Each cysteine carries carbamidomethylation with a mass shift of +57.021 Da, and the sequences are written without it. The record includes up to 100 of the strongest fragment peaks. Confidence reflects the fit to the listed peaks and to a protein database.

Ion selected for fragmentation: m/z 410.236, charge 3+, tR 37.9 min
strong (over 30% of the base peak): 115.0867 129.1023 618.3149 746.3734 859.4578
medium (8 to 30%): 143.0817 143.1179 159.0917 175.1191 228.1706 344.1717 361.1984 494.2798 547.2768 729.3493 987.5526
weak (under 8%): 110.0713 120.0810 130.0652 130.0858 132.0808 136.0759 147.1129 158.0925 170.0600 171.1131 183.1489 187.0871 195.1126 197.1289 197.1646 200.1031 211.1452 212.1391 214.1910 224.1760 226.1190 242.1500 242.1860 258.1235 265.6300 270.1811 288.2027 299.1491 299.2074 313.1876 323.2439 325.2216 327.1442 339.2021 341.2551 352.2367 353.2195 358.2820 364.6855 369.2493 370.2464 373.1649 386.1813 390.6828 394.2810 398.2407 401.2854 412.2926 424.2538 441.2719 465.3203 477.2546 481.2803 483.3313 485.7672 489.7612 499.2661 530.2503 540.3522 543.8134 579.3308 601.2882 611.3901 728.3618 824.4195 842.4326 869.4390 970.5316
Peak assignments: a2 (115.09); b2 (143.08); internal AV-CO (143.12); y1-NH3 (158.09); W immonium (159.09); internal AV (171.11); y1 (175.12); internal QA (200.10); internal KI-CO (214.19); internal VK (228.17); b3 (242.15); internal KI (242.19); internal AW (258.12); y3-NH3^2 (265.63); internal AVK (299.21); internal IQA (313.19); internal VKI (341.26); y2-NH3 (344.17); b4-H2O (352.24); b4-NH3 (353.22); y2 (361.20); b4 (370.25); internal WW (373.16); internal QAW (386.18); internal AVKI (412.29); b5-H2O (465.32); b5 (483.33); y7-NH3^2 (485.77); y7^2 (494.28); internal IQAW (499.27); y3-NH3 (530.25); y8^2 (543.81); y3 (547.28); y9^2 (579.33); y4-NH3 (601.29); b6 (611.39); y4 (618.31); y5-NH3 (729.35); y5 (746.37); y6-NH3 (842.43); y6 (859.46); y7-NH3 (970.53); y7 (987.55)
Putative peptide: AAVKIQAWWR
Certainty: near certain
PTMs: none | Calculated monoisotopic mass: 1227.6877 Da | Intensity explained: 70% | Observed mass: 1227.686 Da

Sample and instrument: Recorded for this sample: run type: standard. MS2 fragmentation method: HCD. These are synthetic peptides, not a digest.